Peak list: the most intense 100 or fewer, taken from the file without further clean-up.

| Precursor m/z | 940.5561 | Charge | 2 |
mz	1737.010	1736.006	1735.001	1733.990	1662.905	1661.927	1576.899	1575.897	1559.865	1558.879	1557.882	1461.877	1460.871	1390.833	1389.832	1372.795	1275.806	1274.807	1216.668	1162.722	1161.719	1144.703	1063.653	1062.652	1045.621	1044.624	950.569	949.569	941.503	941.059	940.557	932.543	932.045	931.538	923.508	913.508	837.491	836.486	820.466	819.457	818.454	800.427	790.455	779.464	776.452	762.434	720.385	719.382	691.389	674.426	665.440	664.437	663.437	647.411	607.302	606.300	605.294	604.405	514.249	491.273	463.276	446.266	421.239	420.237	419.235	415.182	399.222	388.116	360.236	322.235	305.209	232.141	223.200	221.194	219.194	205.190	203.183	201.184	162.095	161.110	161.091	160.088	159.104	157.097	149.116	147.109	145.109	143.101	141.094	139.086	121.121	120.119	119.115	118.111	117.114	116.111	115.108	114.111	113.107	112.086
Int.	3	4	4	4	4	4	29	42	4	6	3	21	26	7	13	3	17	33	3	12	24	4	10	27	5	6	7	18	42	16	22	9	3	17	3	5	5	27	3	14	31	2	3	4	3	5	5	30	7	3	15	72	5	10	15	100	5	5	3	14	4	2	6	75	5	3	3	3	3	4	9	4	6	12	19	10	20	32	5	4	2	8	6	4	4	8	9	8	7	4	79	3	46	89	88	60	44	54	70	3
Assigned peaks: {"112.086": "Imm-R-NH3", "113.107": "tag reporter", "114.111": "tag reporter", "115.108": "tag reporter", "116.111": "tag reporter", "117.114": "tag reporter", "118.111": "tag reporter", "119.115": "tag reporter", "120.119": "tag reporter", "121.121": "tag reporter", "232.141": "y_2", "305.209": "cleaved tag", "399.222": "ADIV internal", "420.237": "b_1", "421.239": "b_1 M+1", "463.276": "a_2", "491.273": "b_2", "606.300": "b_3", "607.302": "b_3 M+1", "647.411": "y_3-NH3", "664.437": "y_3", "665.440": "y_3 M+1", "691.389": "a_4", "719.382": "b_4", "720.385": "b_4 M+1", "762.434": "y_4-NH3", "779.464": "y_4", "790.455": "a_5", "818.454": "b_5", "819.457": "b_5 M+1", "820.466": "b_5 M+2", "836.486": "y_5", "837.491": "y_5 M+1", "931.538": "b_6", "932.543": "b_6 M+1", "940.557": "p^2", "941.059": "p^2 M+1", "949.569": "y_6", "950.569": "y_6 M+1", "1044.624": "b_7", "1045.621": "b_7 M+1", "1062.652": "y_7", "1063.653": "y_7 M+1", "1144.703": "y_8-NH3", "1161.719": "y_8", "1162.722": "y_8 M+1", "1216.668": "b_9", "1274.807": "y_9", "1275.806": "y_9 M+1", "1372.795": "y_10-NH3", "1389.832": "y_10", "1390.833": "y_10 M+1", "1460.871": "y_11", "1461.877": "y_11 M+1"}
Call: [+304.2054]-DADIVLIGDK[+304.2054]GR
Estimated confidence: 99%
Explained intensity: 78%
Cleavages seen: 10 of 11
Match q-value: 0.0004
Observed mass: 1879.098 Da
Residues the ladder does not order: G11-R12

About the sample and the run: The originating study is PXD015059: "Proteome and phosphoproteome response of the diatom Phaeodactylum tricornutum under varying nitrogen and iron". The biological source of the sample is Phaeodactylum tricornutum. Sample conditions: material: cells. The digestion used trypsin. Measured on LTQ Orbitrap Velos.